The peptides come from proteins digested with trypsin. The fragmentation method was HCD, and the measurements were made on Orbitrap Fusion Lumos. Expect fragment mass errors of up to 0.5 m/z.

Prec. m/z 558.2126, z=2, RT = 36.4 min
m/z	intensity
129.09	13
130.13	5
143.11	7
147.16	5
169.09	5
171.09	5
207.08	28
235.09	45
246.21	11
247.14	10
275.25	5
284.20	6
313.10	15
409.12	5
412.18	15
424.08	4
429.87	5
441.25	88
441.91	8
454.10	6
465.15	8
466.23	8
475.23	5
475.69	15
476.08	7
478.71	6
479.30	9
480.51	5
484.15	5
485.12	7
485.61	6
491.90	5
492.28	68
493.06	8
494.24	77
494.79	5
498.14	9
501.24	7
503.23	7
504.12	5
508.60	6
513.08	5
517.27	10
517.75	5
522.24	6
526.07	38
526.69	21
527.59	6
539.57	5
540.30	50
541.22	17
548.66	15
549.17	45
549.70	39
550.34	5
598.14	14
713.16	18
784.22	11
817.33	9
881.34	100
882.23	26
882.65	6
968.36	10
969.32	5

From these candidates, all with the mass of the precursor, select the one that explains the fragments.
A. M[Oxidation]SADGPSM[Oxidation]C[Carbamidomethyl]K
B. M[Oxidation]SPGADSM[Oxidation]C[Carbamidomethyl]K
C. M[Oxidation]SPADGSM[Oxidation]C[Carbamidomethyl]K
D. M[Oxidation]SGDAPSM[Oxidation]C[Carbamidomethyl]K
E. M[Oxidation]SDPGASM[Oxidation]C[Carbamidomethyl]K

Answer: C
Count of matched b and y ions: 9 for A, 10 for B, 12 for C, 10 for D and 10 for E.

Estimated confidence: confident, 99%
What each peak is:
- y1-H2O, 129.09
- y1, 147.16
- a2, 207.08
- b2, 235.09
- y8 2+, 441.25
- y3, 454.10
- y9-H2O 2+, 475.69
- y4, 541.22
- p-H2O 2+, 549.17
- y5, 598.14
- y6, 713.16
- y7, 784.22
- y8, 881.34
- y8 isotope, 882.23
- y9, 968.36
- b9, 969.32